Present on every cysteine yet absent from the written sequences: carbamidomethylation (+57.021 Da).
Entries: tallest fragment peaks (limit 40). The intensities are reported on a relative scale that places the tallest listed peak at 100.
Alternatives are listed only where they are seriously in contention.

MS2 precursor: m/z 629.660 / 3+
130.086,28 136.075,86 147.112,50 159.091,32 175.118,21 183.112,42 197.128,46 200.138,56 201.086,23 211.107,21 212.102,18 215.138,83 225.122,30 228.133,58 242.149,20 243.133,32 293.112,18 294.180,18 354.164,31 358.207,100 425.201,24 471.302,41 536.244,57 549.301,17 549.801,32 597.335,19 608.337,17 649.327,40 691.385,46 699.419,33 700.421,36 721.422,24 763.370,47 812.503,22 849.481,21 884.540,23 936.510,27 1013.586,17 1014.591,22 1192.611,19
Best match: RYTDLNTSSGAIQSVFK
Reliability: confident, 99%
PTMs: none | Theoretical neutral mass: 1885.9534 Da | Share of listed intensity explained: 35% | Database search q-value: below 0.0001 | Protein match: Mixed lineage kinase domain like pseudokinase (MLKL, A0A671U4R7) | Position in protein: 226-242 | Observed mass: 1885.958 Da
Annotated peaks: y1-NH3 130.086, imm. Y 136.075, y1 147.112, y3^2 197.128, GAI internal 242.149, y2 294.180, b4 536.244, y5 608.337, b5 649.327, y6 721.422, b6 763.370, y8 849.481, y9 936.510

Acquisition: The origin of the sample is Sparus aurata. Recorded for this sample: material: skin mucus; treatment: hypoxia. Cleaved with trypsin. Recorded on Q Exactive.